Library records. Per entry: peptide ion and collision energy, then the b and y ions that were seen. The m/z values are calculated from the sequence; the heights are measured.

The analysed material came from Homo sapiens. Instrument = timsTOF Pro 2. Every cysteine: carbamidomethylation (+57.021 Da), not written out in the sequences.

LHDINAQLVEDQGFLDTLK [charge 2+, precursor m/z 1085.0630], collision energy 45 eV
260.197 (int. 555) [y2]
361.245 (int. 271) [y3]
366.177 (int. 999) [b3]
476.271 (int. 148) [y4]
479.261 (int. 542) [b4]
589.356 (int. 197) [y5]
593.304 (int. 136) [b5]
664.341 (int. 123) [b6]
792.400 (int. 444) [b7]
921.504 (int. 136) [y8]
1004.552 (int. 259) [b9]
1248.622 (int. 345) [b11]

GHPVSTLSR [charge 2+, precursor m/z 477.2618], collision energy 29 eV
375.235 (int. 186) [y3]
391.209 (int. 127) [b4]
476.283 (int. 118) [y4]
478.241 (int. 180) [b5]
563.315 (int. 251) [y5]
662.383 (int. 245) [y6]
759.436 (int. 999) [y7]

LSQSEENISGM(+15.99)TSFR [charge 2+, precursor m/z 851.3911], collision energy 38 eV
409.219 (int. 189) [y3]
416.214 (int. 754) [b4]
510.267 (int. 980) [y4]
657.302 (int. 641) [y5]
714.324 (int. 980) [y6]
788.342 (int. 207) [b7]
801.356 (int. 999) [y7]
901.426 (int. 848) [b8]
914.440 (int. 207) [y8]

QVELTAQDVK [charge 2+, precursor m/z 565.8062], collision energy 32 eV
246.181 (int. 414) [y2]
357.177 (int. 597) [b3]
489.267 (int. 146) [y4]
560.304 (int. 500) [y5]
571.309 (int. 329) [b5]
661.352 (int. 999) [y6]
774.436 (int. 487) [y7]
903.478 (int. 840) [y8]

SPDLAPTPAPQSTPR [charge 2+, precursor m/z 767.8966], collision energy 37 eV
272.172 (int. 118) [y2]
300.119 (int. 229) [b3]
373.219 (int. 90) [y3]
413.203 (int. 588) [b4]
460.251 (int. 22) [y4]
484.240 (int. 999) [b5]
581.293 (int. 78) [b6]
588.310 (int. 24) [y5]
682.341 (int. 100) [b7]
685.363 (int. 76) [y6]
756.400 (int. 100) [y7]
850.430 (int. 44) [b9]
853.453 (int. 303) [y8]
954.500 (int. 74) [y9]
1051.553 (int. 461) [y10]
1122.590 (int. 24) [y11]

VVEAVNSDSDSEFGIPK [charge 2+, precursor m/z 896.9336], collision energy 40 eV
244.166 (int. 977) [y2]
328.187 (int. 702) [b3]
399.224 (int. 999) [b4]
414.271 (int. 263) [y4]
498.292 (int. 768) [b5]
561.340 (int. 263) [y5]
612.335 (int. 132) [b6]
690.382 (int. 516) [y6]
699.367 (int. 878) [b7]
777.414 (int. 121) [y7]
814.394 (int. 241) [b8]
892.441 (int. 121) [y8]
901.426 (int. 417) [b9]
979.473 (int. 121) [y9]
1094.500 (int. 494) [y10]
1181.532 (int. 384) [y11]
1295.575 (int. 516) [y12]
1379.596 (int. 241) [b13]
1394.643 (int. 241) [y13]
1594.723 (int. 110) [y15]

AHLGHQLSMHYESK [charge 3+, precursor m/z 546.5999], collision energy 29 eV
209.103 (int. 290) [b2]
322.187 (int. 410) [b3]
379.209 (int. 260) [b4]
516.268 (int. 360) [b5]
526.251 (int. 320) [y4]
556.775 (int. 380) [b10^2+]
638.306 (int. 490) [b11^2+]
644.326 (int. 619) [b6]
658.806 (int. 809) [y11^2+]
663.310 (int. 100) [y5]
715.348 (int. 999) [y12^2+]
794.350 (int. 120) [y6]
881.382 (int. 490) [y7]
975.483 (int. 350) [b9]
994.466 (int. 420) [y8]

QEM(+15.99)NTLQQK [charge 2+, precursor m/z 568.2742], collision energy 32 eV
403.230 (int. 511) [y3]
405.144 (int. 604) [b3]
516.314 (int. 999) [y4]
617.362 (int. 558) [y5]
731.405 (int. 697) [y6]
878.440 (int. 488) [y7]
1007.483 (int. 349) [y8]

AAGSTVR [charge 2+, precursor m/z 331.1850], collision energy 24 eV
274.187 (int. 328) [y2]
375.235 (int. 260) [y3]
462.267 (int. 234) [y4]
519.289 (int. 999) [y5]
590.326 (int. 328) [y6]

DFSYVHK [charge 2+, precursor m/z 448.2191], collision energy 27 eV
284.172 (int. 528) [y2]
350.135 (int. 807) [b3]
383.240 (int. 567) [y3]
546.303 (int. 346) [y4]
633.336 (int. 999) [y5]
780.404 (int. 423) [y6]

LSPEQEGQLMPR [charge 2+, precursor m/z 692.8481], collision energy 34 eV
272.172 (int. 482) [y2]
403.212 (int. 232) [y3]
684.320 (int. 999) [b6]
701.376 (int. 232) [y6]
958.477 (int. 196) [y8]